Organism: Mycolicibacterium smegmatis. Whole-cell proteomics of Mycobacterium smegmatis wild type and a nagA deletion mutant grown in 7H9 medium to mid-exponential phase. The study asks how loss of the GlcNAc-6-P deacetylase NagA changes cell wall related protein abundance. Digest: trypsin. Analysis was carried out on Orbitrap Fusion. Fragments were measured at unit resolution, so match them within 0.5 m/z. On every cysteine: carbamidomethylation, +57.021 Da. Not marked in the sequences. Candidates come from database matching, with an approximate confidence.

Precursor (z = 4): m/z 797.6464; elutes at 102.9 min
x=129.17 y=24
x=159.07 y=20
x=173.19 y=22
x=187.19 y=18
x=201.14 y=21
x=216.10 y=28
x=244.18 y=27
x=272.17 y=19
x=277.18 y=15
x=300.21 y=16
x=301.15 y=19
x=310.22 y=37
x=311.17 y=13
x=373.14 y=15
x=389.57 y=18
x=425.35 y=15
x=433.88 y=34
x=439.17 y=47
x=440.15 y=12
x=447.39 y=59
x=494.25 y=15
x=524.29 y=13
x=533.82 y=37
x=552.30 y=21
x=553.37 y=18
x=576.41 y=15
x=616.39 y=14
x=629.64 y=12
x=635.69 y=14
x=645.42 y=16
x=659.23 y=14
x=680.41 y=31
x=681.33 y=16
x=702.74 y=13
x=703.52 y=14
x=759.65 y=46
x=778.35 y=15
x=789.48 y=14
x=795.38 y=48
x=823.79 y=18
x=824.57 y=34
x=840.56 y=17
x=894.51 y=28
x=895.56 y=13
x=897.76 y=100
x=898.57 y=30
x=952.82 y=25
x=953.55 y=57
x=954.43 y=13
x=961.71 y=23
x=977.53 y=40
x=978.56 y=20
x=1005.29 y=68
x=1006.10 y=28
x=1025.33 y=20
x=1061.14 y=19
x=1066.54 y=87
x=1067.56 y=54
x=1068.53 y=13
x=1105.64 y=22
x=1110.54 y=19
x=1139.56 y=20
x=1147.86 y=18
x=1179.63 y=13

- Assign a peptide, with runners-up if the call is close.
  WDHIQDVGDISQFELDAIKHFFVHYK
Confidence: 99%

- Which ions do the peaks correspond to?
  310.22: y2
447.39: y3
840.56: y6
977.53: y7
1105.64: y8
645.42: y10²⁺
759.65: y12²⁺
897.76: y14²⁺
961.71: y15²⁺
1005.29: y16²⁺
1147.86: y19²⁺
439.17: b3
552.30: b4
680.41: b5
795.38: b6
894.51: b7
1066.54: b9
533.82: b9²⁺
1179.63: b10
129.17: y1-H2O
778.35: b6-NH3
524.29: a4
159.07: imm. W
440.15: b3 13C
681.33: b5 13C
895.56: b7 13C
978.56: y7 13C
1067.56: b9 13C

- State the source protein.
  Inorganic pyrophosphatase (ppa, I7FU54), residues 142 to 167.

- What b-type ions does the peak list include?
  b3, b4, b5, b6, b7, b9 and b10.

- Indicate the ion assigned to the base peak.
  Peak m/z 897.76 -> y14²⁺: the last 14 residues (FELDAIKHFFVHYK), charge 2+.

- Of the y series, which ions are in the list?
  y2, y3, y6, y7, y8, y10, y12, y14, y15, y16 and y19.